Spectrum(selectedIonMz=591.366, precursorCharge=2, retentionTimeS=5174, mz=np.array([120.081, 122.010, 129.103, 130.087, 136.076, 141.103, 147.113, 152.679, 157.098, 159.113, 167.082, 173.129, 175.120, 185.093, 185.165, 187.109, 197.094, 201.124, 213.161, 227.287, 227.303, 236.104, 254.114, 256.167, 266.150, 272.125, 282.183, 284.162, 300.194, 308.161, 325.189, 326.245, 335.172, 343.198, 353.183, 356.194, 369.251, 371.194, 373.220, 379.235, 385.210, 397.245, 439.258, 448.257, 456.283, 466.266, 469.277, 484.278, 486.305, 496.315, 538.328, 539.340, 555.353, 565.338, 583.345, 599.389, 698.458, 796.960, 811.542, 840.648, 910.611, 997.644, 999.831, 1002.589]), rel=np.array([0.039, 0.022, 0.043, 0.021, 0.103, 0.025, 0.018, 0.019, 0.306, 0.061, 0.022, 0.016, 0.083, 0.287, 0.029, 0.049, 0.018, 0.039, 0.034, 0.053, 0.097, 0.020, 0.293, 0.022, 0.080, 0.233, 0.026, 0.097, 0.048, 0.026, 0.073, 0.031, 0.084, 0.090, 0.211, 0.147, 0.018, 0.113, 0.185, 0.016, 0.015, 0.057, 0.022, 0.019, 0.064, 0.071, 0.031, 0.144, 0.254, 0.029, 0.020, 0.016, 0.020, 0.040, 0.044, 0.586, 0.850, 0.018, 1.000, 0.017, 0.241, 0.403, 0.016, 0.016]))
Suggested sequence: SPSVLVLLPTR, near certain
Modified residues: none; Matched intensity: 87%; Cleavages seen: 8 of 10; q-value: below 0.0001; Order not shown by the fragments: S1-P2, P9-T10
Fragment annotation: 175.120 = y1 | 373.220 = y3 | 486.305 = y4 | 599.389 = y5 | 698.458 = y6 | 811.542 = y7 | 910.611 = y8 | 997.644 = y9 | 185.093 = b2 | 272.125 = b3 | 371.194 = b4 | 484.278 = b5 | 583.345 = b6 | 356.194 = y3-NH3 | 469.277 = y4-NH3 | 539.340 = y10-NH3++ | 167.082 = b2-H2O | 254.114 = b3-H2O | 353.183 = b4-H2O | 466.266 = b5-H2O | 565.338 = b6-H2O | 157.098 = a2 | 343.198 = a4 | 456.283 = a5 | 555.353 = a6 | 159.113 = internal SV-CO | 185.165 = internal VL-CO | 187.109 = internal SV | 213.161 = internal VL | 266.150 = internal PSV-H2O | 282.183 = internal SVL-H2O | 284.162 = internal PSV | 300.194 = internal SVL | 326.245 = internal LVL | 397.245 = internal PSVL | 496.315 = internal PSVLV

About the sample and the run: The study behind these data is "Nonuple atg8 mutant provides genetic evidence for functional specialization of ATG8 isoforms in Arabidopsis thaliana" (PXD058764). Species: Arabidopsis thaliana. Sample details: strain: Col-0; material: seedlings, 7-day-old; extract: streptavidin pull-down of biotinylated proteins, on-bead trypsin digest. Protein cleavage by trypsin. How were the spectra acquired? On Orbitrap Exploris 480, using HCD.